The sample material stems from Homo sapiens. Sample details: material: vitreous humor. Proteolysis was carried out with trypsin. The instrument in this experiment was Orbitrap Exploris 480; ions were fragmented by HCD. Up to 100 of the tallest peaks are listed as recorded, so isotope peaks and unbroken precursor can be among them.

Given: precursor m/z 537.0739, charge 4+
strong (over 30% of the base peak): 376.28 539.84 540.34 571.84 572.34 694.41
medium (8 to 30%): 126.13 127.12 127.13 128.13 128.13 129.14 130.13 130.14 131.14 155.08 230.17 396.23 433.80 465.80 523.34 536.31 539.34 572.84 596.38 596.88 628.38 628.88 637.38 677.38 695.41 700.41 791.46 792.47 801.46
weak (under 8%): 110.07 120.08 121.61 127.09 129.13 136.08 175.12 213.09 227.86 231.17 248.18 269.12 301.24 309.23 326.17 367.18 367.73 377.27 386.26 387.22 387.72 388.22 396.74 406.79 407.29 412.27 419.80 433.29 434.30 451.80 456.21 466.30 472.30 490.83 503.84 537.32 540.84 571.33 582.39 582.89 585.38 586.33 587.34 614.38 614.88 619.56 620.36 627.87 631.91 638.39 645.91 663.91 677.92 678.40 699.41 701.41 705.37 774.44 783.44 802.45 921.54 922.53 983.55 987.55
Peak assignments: 376.28 (y1 +K(tmt)), 523.34 (y2 +F), 637.38 (y3 +N), 694.41 (y4 +G), 791.46 (y5 +P), 396.23 (y5^2), 367.73 (b2^2 +(tmt)-M(ox)K(tmt)), 465.80 (b4^2 +PV), 571.84 (b6^2 +PD), 628.38 (b7^2 +L), 620.36 (y3-NH3), 677.38 (y4-NH3), 774.44 (y5-NH3), 387.72 (y5-NH3^2), 127.09 (internal-PG-CO), 155.08 (internal-PG), 213.09 (internal-PD), 269.12 (internal-PGN), 326.17 (internal-PDL), 120.08 (F immonium), 230.17 (tag ion), 126.13 (reporter ion), 127.12 (reporter ion), 127.13 (reporter ion), 128.13 (reporter ion), 128.13 (reporter ion), 129.13 (reporter ion), 129.14 (reporter ion), 130.13 (reporter ion), 130.14 (reporter ion), 131.14 (reporter ion), 231.17 (tag ion 13C), 396.74 (y5^2 13C), 466.30 (b4^2 13C), 572.34 (b6^2 13C), 572.84 (b6^2 13C2), 628.88 (b7^2 13C), 638.39 (y3 13C), 695.41 (y4 13C), 792.47 (y5 13C)
Assignment: (tmt)-M(ox)K(tmt)PVPDLVPGNFK(tmt) (99%)
Modified residues: a TMT 6/10/11-plex tag on the N-terminus, oxidation on M1, a TMT 6/10/11-plex tag on K2 and a TMT 6/10/11-plex tag on K13
Monoisotopic mass: 2144.2636 Da
Precursor error: +1.3 ppm
Matched intensity: 58%
Protein: Fibrinogen alpha chain (FGA, P02671)
Organism: Homo sapiens
Residues the ladder does not order: M1-K2, P3-V4, P5-D6